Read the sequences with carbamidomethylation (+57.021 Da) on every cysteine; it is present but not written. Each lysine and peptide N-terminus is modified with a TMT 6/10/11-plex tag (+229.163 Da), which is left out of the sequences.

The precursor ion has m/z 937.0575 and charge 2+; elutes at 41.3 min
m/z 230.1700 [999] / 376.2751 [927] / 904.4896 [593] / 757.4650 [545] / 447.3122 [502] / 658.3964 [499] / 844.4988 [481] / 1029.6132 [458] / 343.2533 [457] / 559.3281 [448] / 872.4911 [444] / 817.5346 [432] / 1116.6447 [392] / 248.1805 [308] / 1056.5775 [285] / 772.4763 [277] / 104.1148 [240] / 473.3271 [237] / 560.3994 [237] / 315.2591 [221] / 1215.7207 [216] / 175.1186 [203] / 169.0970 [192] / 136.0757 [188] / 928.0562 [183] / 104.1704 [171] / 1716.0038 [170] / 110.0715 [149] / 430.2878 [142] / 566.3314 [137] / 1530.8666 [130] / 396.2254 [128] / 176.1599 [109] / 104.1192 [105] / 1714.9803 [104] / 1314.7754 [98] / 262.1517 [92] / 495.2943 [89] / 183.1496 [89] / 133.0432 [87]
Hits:
- ISEVVSPDGTVIAK	99%
Precursor error: +1.6 ppm
Bonds covered: 10 of 13
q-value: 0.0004
Order not shown by the fragments: P7-D8, G9-V11
Peak identities:
y1 376.2751
y2 447.3122
y3 560.3994
y6 817.5346
y8 1029.6132
y9 1116.6447
y10 1215.7207
y11 1314.7754
y13 1530.8666
b1 343.2533
b2 430.2878
b3 559.3281
b4 658.3964
b5 757.4650
b6 844.4988
b8 1056.5775
a1 315.2591
p-H2O++ 928.0562
intact tag 230.1700

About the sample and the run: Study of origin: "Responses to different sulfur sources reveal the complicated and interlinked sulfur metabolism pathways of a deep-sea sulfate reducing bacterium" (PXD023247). Sample: Oceanidesulfovibrio marinus. The sample was digested using trypsin. The measurements used Q Exactive Plus as the mass spectrometer and HCD for fragmentation.